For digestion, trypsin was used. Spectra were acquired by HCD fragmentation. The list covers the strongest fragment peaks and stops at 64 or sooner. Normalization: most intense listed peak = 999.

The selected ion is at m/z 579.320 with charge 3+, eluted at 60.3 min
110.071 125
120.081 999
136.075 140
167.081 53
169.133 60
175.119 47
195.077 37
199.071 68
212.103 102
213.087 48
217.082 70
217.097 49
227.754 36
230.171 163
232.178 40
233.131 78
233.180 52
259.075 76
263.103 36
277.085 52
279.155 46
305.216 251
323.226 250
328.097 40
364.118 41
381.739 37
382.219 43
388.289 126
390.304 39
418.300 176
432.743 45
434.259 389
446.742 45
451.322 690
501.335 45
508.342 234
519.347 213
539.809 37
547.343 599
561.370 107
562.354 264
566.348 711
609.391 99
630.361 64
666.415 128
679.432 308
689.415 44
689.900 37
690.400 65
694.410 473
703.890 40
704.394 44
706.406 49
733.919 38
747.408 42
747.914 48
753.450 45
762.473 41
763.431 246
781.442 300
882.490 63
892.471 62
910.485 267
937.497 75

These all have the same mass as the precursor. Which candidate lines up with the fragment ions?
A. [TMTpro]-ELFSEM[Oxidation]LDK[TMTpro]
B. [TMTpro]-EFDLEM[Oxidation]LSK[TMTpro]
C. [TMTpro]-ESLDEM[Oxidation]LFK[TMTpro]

Answer: A
Matched b and y ion counts: 8 for A, 2 for B and 2 for C.

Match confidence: confident, 99%
Identified fragments: 451.322 [y1]; 566.348 [y2]; 679.432 [y3]; 434.259 [b1]; 547.343 [b2]; 694.410 [b3]; 781.442 [b4]; 910.485 [b5]; 762.473 [y4-64]; 937.497 [y5-18]; 763.431 [b4-18]; 892.471 [b5-18]; 519.347 [a2]; 666.415 [a3]; 753.450 [a4]; 882.490 [a5]; 199.071 [internal-SE-18]; 217.082 [internal-SE]; 259.075 [internal-EM[Oxidation]-18]; 277.085 [internal-EM[Oxidation]]; 364.118 [internal-SEM[Oxidation]]; 120.081 [imm(F)]; 305.216 [tag ion]